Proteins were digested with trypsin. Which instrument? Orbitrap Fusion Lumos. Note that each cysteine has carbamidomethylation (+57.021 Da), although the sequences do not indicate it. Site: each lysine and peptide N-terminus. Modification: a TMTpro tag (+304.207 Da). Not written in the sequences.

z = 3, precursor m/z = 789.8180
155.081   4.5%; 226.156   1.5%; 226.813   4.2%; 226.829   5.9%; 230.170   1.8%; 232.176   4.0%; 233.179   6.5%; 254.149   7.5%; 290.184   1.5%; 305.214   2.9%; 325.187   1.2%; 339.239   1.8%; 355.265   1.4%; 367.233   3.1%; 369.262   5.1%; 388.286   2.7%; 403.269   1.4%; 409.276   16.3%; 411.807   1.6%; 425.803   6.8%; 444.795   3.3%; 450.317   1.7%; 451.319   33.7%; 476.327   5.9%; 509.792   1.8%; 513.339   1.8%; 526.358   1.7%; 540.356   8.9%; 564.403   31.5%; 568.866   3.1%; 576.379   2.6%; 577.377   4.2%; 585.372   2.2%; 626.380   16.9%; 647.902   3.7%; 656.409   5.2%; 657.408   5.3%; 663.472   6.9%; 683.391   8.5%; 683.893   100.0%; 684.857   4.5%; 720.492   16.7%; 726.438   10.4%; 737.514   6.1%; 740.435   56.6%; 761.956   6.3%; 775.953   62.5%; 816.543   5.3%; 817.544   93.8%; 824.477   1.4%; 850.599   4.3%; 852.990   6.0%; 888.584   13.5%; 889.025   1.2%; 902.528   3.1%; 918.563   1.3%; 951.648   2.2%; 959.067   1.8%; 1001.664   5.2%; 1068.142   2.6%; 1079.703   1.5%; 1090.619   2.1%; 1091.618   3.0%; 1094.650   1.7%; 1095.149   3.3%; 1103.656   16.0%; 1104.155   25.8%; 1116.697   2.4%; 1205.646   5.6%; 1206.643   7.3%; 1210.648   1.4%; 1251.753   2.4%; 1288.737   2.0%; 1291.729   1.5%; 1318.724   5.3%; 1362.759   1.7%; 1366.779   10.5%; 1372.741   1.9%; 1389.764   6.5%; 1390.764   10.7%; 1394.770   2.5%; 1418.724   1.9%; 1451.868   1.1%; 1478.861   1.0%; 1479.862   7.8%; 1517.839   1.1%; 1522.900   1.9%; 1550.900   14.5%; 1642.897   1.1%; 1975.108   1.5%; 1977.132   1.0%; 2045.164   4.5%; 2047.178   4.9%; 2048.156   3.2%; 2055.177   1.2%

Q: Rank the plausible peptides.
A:
#1 KITQGDDLAPGVLK, 99%

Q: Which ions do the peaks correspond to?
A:
| m/z | ion |
|---|---|
| 155.081 | internal PG |
| 254.149 | internal PGV |
| 305.214 | intact tag |
| 325.187 | internal APGV |
| 367.233 | internal PGVL |
| 369.262 | b1 2+ |
| 409.276 | y5 2+ |
| 425.803 | b2 2+ |
| 444.795 | y6 2+ |
| 451.319 | y1 |
| 476.327 | b3 2+ |
| 540.356 | b4 2+ |
| 564.403 | y2 |
| 568.866 | b5 2+ |
| 626.380 | b6 2+ |
| 663.472 | y3 |
| 683.893 | b7 2+ |
| 720.492 | y4 |
| 737.514 | b1 |
| 740.435 | b8 2+ |
| 775.953 | b9 2+ |
| 817.544 | y5 |
| 824.477 | b10 2+ |
| 850.599 | b2 |
| 852.990 | b11 2+ |
| 888.584 | y6 |
| 902.528 | b12 2+ |
| 951.648 | b3 |
| 959.067 | b13 2+ |
| 1001.664 | y7 |
| 1079.703 | b4 |
| 1116.697 | y8 |
| 1251.753 | b6 |
| 1288.737 | y10 |
| 1366.779 | b7 |
| 1451.868 | a8 |
| 1479.862 | b8 |
| 1517.839 | y12 |
| 1522.900 | a9 |
| 1550.900 | b9 |

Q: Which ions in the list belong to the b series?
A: b1, b2, b3, b4, b5, b6, b7, b8, b9, b10, b11, b12 and b13.

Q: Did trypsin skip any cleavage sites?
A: Yes, 1: after K1.